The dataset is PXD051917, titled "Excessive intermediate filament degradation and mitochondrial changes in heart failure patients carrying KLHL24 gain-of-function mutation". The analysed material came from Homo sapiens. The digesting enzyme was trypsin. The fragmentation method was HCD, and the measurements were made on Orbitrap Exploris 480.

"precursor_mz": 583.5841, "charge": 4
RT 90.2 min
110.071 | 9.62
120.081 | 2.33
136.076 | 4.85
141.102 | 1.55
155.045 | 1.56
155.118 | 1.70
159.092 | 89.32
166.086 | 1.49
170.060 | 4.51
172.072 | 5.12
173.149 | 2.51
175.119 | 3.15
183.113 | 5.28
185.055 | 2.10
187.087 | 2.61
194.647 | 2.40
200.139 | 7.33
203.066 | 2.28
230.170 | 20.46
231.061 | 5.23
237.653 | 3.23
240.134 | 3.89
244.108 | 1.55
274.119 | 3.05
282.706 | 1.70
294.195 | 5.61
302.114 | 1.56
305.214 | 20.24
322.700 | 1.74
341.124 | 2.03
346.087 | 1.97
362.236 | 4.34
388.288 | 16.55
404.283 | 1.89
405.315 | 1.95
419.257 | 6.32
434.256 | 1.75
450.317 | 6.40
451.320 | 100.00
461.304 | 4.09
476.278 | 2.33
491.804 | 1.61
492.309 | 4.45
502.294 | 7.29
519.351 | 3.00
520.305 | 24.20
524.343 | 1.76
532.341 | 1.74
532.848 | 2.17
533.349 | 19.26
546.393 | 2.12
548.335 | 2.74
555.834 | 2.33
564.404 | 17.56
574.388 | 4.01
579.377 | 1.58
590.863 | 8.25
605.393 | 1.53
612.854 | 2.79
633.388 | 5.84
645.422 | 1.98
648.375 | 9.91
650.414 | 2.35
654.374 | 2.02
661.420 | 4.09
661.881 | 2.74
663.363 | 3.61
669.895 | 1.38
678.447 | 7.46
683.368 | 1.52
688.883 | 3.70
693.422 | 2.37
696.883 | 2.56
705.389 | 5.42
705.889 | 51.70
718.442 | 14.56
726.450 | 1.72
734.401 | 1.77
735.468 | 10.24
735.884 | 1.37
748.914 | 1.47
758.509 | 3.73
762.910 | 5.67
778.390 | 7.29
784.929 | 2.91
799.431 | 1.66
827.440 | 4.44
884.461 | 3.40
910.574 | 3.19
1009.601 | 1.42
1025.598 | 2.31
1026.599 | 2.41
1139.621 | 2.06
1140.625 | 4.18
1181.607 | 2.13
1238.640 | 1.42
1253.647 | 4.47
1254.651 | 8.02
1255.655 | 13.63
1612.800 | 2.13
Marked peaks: W immonium at 159.092; int(GN) at 172.072; int(DD-CO) at 203.066; int(DD) at 231.061; int(WG) at 244.108; int(DW-CO) at 274.119; y(2)++ at 282.706; int(DW) at 302.114; cleaved tag at 305.214; int(DDD) at 346.087; b(1) at 362.236; b(2) at 419.257; y(1) at 451.320; a(3) at 492.309; b(3)-H2O at 502.294; b(3) at 520.305; b(5)-H2O++ at 524.343; b(5)++ at 533.349; y(2)-H2O at 546.393; int(K[TMTpro]D) at 548.335; y(2) at 564.404; b(6)++ at 590.863; a(4) at 605.393; b(4) at 633.388; b(7)++ at 648.375; y(3)-NH3 at 661.420; int(K[TMTpro]DD) at 663.363; y(3) at 678.447; b(8)-H2O++ at 696.883; b(8)++ at 705.889; y(4)-NH3 at 718.442; y(4) at 735.468; int(K[TMTpro]DDD) at 778.390; b(10)++ at 827.440; b(11)++ at 884.461
Rank 1: [TMTpro]-GGTLK[TMTpro]DDDWGNIK[TMTpro]
How sure: 0.99
Elemental formula: C85[13C]21H170N20[15N]6O31
Calculated monoisotopic mass: 2330.3052 Da
Mass error: +0.9 ppm
Matched intensity: 66%
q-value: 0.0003
Observed mass: 2330.307 Da